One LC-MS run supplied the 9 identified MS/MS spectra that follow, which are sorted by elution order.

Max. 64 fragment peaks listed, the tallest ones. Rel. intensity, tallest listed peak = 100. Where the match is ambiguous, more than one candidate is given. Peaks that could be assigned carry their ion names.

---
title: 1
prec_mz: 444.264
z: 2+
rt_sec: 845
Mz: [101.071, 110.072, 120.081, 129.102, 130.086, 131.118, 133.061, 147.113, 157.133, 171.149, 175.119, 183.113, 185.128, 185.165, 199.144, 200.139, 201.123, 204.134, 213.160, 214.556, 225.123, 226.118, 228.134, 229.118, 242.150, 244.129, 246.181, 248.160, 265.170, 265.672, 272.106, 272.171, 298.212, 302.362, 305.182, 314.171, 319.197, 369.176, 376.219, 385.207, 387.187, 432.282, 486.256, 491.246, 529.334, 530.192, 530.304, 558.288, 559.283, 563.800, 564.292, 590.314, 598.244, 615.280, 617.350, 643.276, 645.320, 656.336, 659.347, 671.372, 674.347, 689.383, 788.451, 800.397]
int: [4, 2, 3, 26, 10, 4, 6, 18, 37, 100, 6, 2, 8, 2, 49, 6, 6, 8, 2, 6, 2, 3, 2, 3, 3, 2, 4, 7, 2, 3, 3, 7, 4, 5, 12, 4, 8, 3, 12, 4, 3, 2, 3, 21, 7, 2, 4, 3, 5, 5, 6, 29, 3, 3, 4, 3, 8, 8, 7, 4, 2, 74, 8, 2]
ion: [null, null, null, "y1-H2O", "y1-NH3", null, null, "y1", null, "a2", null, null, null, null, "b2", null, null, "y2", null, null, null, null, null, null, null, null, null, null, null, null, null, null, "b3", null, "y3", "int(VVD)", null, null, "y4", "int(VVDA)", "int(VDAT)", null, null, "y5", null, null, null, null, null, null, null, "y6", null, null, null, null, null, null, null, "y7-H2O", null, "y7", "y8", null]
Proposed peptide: VVVVDATGK
Confidence: very strong, 99%

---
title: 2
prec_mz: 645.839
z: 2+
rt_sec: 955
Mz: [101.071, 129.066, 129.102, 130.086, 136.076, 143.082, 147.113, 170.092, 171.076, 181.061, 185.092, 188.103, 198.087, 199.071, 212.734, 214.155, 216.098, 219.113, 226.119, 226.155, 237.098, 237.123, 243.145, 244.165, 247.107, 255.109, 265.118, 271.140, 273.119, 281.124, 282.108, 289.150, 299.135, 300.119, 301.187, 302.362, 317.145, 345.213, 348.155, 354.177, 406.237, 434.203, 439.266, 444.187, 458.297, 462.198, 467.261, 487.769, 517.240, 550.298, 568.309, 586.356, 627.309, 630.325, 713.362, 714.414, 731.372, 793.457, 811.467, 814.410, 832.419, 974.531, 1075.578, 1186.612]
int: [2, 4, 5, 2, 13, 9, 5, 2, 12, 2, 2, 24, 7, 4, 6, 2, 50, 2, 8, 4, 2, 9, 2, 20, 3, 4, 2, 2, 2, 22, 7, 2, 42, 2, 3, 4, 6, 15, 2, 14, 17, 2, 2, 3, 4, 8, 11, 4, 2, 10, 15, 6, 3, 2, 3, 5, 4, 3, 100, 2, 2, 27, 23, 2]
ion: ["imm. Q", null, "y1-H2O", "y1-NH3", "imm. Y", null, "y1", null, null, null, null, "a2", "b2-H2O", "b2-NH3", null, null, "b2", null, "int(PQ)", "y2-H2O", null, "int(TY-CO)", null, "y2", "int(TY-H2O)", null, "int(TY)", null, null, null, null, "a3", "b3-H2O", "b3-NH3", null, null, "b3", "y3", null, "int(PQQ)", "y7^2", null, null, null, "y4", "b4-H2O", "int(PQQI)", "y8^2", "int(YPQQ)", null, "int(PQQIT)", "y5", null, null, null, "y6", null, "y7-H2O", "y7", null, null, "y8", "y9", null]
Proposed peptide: NTTYPQQITPK
Confidence: very strong, 99%

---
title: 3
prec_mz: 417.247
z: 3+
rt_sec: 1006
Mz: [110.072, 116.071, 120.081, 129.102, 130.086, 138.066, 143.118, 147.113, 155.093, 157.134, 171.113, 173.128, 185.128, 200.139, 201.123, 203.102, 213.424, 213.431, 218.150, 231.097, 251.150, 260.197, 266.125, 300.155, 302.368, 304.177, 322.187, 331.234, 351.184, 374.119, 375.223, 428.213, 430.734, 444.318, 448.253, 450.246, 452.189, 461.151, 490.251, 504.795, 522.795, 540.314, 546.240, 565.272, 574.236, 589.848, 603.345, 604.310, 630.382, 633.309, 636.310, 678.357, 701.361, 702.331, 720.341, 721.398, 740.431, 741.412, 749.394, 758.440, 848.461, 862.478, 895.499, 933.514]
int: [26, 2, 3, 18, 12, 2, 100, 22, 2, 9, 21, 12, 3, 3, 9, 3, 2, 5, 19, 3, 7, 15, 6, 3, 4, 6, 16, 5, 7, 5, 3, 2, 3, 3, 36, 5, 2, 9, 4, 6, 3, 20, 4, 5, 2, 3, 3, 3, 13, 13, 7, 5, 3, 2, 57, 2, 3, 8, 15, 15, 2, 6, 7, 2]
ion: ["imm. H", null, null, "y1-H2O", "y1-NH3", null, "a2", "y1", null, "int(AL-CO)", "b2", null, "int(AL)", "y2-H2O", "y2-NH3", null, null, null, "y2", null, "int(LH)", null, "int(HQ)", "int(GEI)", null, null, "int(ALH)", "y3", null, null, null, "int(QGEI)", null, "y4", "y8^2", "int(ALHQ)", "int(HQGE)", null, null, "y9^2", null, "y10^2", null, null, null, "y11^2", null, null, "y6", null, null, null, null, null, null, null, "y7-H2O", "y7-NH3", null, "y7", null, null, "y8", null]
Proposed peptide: AVALHQGEIIAK
Confidence: very strong, 99%

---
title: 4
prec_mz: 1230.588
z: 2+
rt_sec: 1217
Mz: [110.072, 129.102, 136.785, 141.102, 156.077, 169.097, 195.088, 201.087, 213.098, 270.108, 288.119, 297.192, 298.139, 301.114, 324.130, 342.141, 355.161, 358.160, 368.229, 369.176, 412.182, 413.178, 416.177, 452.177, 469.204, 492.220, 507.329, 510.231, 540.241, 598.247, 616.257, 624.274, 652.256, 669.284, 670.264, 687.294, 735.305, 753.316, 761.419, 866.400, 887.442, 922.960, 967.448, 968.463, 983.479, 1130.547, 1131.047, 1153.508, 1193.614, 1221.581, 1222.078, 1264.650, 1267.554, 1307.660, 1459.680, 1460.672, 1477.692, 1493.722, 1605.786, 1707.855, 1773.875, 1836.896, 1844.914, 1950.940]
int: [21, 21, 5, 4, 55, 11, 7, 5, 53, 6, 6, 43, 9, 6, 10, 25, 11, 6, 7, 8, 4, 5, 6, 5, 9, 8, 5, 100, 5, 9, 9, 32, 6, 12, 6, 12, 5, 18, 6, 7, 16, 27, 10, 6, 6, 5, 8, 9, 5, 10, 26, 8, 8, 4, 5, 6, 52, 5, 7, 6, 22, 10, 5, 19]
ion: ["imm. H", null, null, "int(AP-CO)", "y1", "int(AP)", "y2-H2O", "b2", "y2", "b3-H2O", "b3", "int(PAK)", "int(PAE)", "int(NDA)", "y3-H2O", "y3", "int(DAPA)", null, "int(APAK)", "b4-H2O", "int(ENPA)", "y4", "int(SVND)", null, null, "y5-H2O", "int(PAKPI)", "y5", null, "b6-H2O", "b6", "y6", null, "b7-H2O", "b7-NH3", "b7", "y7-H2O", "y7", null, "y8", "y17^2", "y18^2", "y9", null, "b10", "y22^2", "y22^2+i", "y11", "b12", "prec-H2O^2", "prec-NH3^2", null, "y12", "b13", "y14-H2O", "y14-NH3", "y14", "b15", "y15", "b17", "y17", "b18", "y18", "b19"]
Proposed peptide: AESVNDAPAKPINGETIENPAEGH
Confidence: very strong, 99%

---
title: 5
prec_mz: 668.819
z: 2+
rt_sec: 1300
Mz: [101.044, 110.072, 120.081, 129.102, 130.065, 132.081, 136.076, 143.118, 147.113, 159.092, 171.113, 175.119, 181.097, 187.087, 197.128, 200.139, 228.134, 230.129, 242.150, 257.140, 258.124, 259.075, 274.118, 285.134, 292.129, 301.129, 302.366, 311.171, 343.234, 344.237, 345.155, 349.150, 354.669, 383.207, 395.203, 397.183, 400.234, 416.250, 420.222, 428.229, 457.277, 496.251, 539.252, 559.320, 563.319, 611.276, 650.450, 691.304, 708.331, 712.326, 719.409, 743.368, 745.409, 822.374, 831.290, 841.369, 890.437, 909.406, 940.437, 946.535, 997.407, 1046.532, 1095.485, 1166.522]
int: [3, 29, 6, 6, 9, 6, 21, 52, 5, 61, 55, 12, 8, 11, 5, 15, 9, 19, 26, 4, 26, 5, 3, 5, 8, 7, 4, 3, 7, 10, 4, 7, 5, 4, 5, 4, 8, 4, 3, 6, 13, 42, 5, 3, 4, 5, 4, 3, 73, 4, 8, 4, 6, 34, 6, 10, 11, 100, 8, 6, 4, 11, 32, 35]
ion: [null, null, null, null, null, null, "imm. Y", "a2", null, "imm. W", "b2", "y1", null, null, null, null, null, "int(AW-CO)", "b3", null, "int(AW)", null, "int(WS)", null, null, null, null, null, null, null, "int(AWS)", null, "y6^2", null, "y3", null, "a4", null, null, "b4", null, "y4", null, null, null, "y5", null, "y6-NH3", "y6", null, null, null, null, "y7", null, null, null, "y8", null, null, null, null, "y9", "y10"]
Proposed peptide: AVAWSNPDTGYR
Confidence: very strong, 99%

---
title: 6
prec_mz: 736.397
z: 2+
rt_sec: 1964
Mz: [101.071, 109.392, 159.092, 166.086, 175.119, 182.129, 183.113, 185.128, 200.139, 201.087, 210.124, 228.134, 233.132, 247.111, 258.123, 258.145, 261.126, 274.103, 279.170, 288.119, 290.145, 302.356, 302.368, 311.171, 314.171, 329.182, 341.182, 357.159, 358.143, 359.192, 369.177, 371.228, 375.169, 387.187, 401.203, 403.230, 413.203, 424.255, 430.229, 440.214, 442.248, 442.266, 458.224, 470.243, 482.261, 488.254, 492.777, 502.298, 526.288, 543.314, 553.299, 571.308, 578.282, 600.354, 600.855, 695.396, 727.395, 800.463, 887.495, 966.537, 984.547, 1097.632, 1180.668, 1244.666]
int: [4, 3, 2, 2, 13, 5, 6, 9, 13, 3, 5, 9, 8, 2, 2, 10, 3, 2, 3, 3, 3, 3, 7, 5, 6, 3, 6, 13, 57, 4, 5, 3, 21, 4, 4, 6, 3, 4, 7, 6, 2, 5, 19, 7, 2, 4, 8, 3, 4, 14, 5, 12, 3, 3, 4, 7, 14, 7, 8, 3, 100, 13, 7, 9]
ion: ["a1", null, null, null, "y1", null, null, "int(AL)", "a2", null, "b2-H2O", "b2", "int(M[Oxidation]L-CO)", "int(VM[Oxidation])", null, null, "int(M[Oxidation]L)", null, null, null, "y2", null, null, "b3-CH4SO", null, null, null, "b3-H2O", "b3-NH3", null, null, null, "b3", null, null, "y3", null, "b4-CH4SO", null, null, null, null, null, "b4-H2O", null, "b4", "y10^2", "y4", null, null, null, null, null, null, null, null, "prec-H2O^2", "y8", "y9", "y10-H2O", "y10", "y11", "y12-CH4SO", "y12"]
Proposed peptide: QVM[Oxidation]LPSGGALVIDR
Confidence: strong, 90%

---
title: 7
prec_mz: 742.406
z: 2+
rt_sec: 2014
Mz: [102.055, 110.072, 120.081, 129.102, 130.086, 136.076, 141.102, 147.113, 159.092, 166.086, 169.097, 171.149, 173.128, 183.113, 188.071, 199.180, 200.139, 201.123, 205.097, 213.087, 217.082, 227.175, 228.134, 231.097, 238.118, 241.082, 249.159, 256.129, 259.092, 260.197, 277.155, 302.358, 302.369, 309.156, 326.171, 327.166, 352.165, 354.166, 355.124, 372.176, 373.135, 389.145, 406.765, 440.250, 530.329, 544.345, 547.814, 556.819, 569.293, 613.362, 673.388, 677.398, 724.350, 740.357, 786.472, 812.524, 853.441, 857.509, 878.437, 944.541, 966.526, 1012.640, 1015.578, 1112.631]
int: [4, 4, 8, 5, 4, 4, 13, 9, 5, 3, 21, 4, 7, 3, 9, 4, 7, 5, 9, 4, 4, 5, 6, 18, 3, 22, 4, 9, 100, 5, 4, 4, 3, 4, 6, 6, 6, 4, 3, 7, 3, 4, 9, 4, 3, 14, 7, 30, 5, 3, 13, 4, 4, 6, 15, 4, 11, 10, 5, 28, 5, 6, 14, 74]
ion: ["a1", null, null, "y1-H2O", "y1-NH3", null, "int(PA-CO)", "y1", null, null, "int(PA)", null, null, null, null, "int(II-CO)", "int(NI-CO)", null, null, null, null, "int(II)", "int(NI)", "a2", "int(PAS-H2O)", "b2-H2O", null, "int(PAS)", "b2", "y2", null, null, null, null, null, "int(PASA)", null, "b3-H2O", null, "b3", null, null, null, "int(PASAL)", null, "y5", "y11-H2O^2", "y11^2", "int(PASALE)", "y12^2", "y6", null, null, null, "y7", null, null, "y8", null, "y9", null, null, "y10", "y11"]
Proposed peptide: EEIPASALEGNIIK
Confidence: very strong, 99%

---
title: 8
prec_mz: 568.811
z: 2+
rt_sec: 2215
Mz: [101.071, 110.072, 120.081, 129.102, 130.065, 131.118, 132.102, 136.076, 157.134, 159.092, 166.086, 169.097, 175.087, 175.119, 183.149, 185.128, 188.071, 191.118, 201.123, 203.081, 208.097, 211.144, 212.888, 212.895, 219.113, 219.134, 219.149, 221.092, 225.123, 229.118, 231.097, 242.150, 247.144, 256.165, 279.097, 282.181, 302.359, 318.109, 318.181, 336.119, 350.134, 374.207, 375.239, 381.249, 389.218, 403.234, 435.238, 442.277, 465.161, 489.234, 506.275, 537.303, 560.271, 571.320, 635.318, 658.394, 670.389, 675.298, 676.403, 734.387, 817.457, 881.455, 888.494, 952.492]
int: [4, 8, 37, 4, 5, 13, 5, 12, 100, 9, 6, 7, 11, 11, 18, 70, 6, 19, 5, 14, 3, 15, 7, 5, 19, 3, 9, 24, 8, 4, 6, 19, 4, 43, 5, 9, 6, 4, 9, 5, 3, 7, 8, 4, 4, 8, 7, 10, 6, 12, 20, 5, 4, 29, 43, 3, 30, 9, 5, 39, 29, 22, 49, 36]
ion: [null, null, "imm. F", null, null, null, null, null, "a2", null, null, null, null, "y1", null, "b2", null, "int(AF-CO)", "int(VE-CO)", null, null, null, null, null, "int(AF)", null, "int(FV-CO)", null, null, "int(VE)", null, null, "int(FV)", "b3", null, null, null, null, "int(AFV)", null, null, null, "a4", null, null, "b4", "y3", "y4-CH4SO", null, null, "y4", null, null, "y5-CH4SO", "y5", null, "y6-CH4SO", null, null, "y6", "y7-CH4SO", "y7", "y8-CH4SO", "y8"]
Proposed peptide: AIAFVEALM[Oxidation]R
Confidence: very strong, 99%

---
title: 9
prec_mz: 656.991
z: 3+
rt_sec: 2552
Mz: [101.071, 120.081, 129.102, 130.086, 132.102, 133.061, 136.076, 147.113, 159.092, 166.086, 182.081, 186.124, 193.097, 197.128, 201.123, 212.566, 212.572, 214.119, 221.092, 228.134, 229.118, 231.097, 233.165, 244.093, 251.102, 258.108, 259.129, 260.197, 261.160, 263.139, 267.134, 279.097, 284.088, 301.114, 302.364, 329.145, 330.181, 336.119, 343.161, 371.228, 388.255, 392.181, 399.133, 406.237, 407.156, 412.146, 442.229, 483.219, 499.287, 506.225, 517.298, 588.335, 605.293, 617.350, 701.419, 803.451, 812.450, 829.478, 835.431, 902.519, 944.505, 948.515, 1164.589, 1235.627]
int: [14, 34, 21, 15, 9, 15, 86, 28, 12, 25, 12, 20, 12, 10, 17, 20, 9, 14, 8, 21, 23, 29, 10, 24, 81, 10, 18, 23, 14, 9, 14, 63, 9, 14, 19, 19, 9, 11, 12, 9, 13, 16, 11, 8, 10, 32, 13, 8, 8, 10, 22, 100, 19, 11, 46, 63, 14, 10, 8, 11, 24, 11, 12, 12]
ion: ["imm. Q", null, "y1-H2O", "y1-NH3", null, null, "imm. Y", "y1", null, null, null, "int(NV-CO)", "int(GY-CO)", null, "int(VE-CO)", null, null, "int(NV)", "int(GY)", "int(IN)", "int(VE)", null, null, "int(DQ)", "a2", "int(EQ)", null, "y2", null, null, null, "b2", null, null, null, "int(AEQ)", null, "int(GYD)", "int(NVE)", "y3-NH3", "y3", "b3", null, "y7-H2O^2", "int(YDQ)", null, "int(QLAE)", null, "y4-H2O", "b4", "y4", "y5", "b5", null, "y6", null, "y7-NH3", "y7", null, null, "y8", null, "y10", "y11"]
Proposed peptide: DYINVEAGYDQLAEQIK
Confidence: very strong, 99%

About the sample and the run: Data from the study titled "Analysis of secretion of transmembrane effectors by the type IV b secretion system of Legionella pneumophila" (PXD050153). Species sampled: Legionella pneumophila. Proteolysis: trypsin. How were the spectra acquired? On Q Exactive, using HCD.